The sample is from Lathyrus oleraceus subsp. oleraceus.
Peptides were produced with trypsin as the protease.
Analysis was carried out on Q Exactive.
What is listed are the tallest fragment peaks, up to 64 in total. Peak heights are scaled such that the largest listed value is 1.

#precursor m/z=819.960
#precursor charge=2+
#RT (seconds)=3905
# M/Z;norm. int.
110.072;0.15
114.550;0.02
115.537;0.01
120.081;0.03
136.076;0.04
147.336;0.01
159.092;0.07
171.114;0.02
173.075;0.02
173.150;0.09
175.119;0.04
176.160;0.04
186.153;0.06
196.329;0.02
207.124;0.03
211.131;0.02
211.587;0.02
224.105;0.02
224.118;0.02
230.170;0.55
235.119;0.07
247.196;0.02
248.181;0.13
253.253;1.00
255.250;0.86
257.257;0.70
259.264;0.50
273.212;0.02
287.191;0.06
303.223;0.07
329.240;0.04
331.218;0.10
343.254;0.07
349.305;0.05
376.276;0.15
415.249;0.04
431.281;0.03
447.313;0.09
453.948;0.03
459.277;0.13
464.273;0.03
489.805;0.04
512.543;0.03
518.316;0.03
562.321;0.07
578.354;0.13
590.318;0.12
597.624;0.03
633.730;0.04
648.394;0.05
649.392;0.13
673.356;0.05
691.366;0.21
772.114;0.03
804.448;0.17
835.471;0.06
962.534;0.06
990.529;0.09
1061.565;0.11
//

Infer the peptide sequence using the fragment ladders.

Precursor: m/z 819.960; charge: 2+; neutral mass: 1637.905 Da.

Starting from water plus a proton (19.018), the y series reads from the C-terminus:
y1 376.276: +357.258 = K(+229.16)
y2 447.313: +71.037 = A
y3 578.354: +131.041 = M
y4 649.392: +71.038 = A
y5 835.471: +186.079 = W
End of the y ladder to MH+: 803.44 = a gap of unknown composition

The b ions, taken from the N-terminus, build up from a proton (1.007):
b1 331.218: +330.211 = T with the terminal +229.16
b2 459.277: +128.059 = Q
b3 590.318: +131.041 = M
b4 691.366: +101.048 = T
b5 804.448: +113.082 = L/I
b6 990.529: +186.081 = W
b7 1061.565: +71.036 = A
Difference between MH+ less water and the last b ion: 559.34 = a gap of unknown composition

The peptide assignment is (tmt)-TQMTLWAMAK(tmt), for which the calculated mass is 1637.904 Da. Telling L from I takes more than these masses.

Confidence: confident
Peak identities: 159.092 = imm(W) | 230.170 = intact tag | 303.223 = a1 | 331.218 = b1 | 376.276 = y1 | 431.281 = a2 | 447.313 = y2 | 459.277 = b2 | 562.321 = a3 | 578.354 = y3 | 590.318 = b3 | 649.392 = y4 | 673.356 = b4-H2O | 691.366 = b4 | 804.448 = b5 | 835.471 = y5 | 962.534 = a6 | 990.529 = b6 | 1061.565 = b7